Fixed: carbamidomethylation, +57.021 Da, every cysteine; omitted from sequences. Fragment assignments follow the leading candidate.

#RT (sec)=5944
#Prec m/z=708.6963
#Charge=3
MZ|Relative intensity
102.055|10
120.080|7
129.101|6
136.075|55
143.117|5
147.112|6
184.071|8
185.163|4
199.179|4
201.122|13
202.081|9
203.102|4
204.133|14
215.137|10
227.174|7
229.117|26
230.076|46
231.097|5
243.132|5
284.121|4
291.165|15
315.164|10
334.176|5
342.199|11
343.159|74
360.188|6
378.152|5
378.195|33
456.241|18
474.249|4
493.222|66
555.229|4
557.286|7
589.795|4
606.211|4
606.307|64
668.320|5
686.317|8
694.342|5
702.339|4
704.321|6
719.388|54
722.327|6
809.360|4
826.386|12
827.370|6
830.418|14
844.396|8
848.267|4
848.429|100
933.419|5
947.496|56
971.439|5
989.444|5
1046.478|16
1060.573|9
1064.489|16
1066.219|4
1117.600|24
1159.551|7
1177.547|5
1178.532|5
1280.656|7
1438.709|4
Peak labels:
* 147.112 = y1
* 204.133 = y2
* 291.165 = y3
* 378.195 = y4
* 493.222 = y5
* 606.307 = y6
* 719.388 = y7
* 848.429 = y8
* 947.496 = y9
* 474.249 = y9++
* 1060.573 = y10
* 1117.600 = y11
* 1280.656 = y12
* 230.076 = b2
* 343.159 = b3
* 456.241 = b4
* 557.286 = b5
* 844.396 = b8
* 1064.489 = b10
* 129.101 = y1-H2O
* 360.188 = y4-H2O
* 830.418 = y8-H2O
* 668.320 = b6-H2O
* 826.386 = b8-H2O
* 827.370 = b8-NH3
* 989.444 = b9-H2O
* 1046.478 = b10-H2O
* 1159.551 = b11-H2O
* 202.081 = a2
* 315.164 = a3
* 199.179 = LL-CO internal
* 201.122 = DL-CO internal
* 203.102 = TE-CO internal
* 215.137 = LT internal
* 227.174 = LL internal
* 229.117 = DL internal
* 231.097 = TE internal
* 243.132 = EL internal
* 334.176 = YGL internal
* 342.199 = DLL internal
* 102.055 = E immonium
* 136.075 = Y immonium
Best candidate: NDLLTEGTYGLVELLDSSGK (0.99)
Molecular formula: C92H150N22O35 | Monoisotopic mass: 2123.0634 Da | Share of listed intensity explained: 89% | Source protein: Neutral ceramidase (AXG93_3042s1070, A0A176VUQ0) | Location: 684-703 | Taxon: Marchantia polymorpha | Precursor neutral mass: 2123.067 Da | Order not shown by the fragments: N1-D2, E6-T8

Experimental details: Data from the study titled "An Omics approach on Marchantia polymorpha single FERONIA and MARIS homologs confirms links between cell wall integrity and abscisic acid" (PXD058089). Biological source: Marchantia polymorpha. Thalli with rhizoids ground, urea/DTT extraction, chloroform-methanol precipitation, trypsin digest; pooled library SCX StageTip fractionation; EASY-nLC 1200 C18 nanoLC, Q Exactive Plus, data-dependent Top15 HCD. The sample: run type: fraction series; material: thallus with rhizoids; pooled conditions: Tak-1, Tak-2, Mpfer-1, Mpmri-1; extract: strong cation exchange fractionation; fraction: SCX fraction 6. enzyme=trypsin. Fragmentation by HCD; spectra measured on Q Exactive Plus.